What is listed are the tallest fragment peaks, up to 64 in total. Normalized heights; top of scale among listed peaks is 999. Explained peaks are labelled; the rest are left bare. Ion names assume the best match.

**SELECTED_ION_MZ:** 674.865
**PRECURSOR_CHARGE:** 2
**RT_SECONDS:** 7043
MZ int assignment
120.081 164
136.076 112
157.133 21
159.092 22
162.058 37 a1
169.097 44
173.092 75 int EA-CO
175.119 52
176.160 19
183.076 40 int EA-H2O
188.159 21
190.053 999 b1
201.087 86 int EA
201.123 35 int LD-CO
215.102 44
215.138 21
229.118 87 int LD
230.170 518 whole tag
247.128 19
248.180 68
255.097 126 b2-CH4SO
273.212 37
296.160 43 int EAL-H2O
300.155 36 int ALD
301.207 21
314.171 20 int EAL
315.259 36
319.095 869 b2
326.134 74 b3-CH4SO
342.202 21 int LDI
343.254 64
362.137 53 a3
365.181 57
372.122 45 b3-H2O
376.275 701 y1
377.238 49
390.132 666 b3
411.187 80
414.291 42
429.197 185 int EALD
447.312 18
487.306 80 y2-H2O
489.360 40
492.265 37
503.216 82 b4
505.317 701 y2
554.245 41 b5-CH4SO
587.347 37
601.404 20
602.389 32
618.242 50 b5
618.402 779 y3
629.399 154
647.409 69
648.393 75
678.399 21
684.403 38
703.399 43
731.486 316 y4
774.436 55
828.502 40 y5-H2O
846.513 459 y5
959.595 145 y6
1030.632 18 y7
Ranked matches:
- [Acetyl]-M[Oxidation]EALDILEK[TMT6plex] (99%)
Modified residues: acetylation on the N-terminus, oxidation on M1 and a TMT 6/10/11-plex tag on K9
Formula: C56[13C]4H102N11[15N]O20S
Explained intensity: 82%
Residues the ladder does not order: none

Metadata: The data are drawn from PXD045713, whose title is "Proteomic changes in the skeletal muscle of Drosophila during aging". Sampled organism(s): Drosophila melanogaster. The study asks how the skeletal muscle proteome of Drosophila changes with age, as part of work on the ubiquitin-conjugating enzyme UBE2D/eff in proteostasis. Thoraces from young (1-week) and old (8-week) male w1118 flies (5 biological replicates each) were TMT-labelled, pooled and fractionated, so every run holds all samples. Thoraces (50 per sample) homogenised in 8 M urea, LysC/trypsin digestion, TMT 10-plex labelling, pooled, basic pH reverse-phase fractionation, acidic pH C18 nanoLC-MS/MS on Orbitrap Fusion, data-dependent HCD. Sample conditions: run type: fraction series; strain: w1118; material: thorax (skeletal muscle), male; mixed conditions: age 1 week and 8 weeks; fraction: 10. The protease here was trypsin. Note that the data were acquired on Orbitrap Fusion with HCD fragmentation.